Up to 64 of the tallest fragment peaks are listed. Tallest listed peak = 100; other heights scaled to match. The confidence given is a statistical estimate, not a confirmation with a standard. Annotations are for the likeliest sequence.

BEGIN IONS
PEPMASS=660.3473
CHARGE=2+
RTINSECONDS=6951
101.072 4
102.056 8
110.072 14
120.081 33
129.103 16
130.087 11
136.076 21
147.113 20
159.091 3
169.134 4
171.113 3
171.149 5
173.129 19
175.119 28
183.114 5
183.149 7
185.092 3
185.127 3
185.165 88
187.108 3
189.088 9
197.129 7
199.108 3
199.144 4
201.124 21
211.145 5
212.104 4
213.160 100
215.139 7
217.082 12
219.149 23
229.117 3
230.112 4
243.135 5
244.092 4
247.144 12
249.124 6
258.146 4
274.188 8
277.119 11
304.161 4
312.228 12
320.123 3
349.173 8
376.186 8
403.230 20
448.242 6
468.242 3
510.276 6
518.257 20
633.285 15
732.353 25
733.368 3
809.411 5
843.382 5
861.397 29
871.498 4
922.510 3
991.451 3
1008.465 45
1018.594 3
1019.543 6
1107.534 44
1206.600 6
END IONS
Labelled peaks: b2 213.16 | a2 185.17 | y8 1008.47 | y9 1107.53 | imm(F) 120.08 | y7 861.40 | y1 175.12 | y6 732.35 | VF-CO internal 219.15 | EV-CO internal 201.12 | y4 518.26 | y3 403.23 | y5 633.29 | VF internal 247.14 | b3 312.23 | FE internal 277.12 | imm(E) 102.06 | VFE internal 376.19 | FE-CO internal 249.12 | y10 1206.60 | VV-CO internal 171.15 | y7-H2O 843.38 | VV internal 199.14 | y2 304.16 | EV internal 229.12
Call: IVVFEVDDVER
Certainty: 99%
Mods: none
Elemental formula: C59H94N14O20
Calculated monoisotopic mass: 1318.6769 Da
Precursor mass error: +2.4 ppm
Share of listed intensity explained: 69%
Bond coverage: 10 of 10
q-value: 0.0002
Protein: DNA damage-binding protein 1 (ddb-1, Q21554)
Organism: Caenorhabditis elegans

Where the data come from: Species listed for the study: Caenorhabditis elegans and Homo sapiens. The sample was digested using trypsin. The fragmentation method was HCD, and the measurements were made on Q Exactive HF.